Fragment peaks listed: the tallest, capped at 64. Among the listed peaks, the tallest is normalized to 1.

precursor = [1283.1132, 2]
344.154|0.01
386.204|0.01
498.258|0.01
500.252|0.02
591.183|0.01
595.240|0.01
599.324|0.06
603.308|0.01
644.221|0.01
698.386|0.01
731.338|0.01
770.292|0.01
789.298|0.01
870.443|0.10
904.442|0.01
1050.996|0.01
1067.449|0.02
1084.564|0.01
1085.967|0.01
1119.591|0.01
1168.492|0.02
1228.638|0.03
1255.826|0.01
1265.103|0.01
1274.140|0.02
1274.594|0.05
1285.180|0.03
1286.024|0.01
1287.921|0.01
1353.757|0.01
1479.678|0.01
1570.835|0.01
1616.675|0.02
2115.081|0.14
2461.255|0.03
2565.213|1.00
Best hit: AGQSSMDEFLTGLSGTLN(deam)GVVNGPGR
Match confidence: probable, 85%
Mods: deamidation on N18 | Molecular formula: C107H173N31O40S | Monoisotopic mass: 2564.2177 Da | Intensity explained: 72% | Bond coverage: 7 of 25 | Taxon: Caulobacter vibrioides
Peak annotations:
m/z 500.252: y5
m/z 599.324: y6
m/z 698.386: y7
m/z 870.443: y9
m/z 1084.564: y11
m/z 1228.638: y13
m/z 344.154: b4
m/z 1274.594: p-NH3^2
m/z 2565.213: p

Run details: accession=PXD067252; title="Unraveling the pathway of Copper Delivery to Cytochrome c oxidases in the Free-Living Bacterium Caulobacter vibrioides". Species of origin: Caulobacter vibrioides NA1000. Sample details: strain: NA1000; material: whole cells. Protease: trypsin. Source instrument: timsTOF Pro.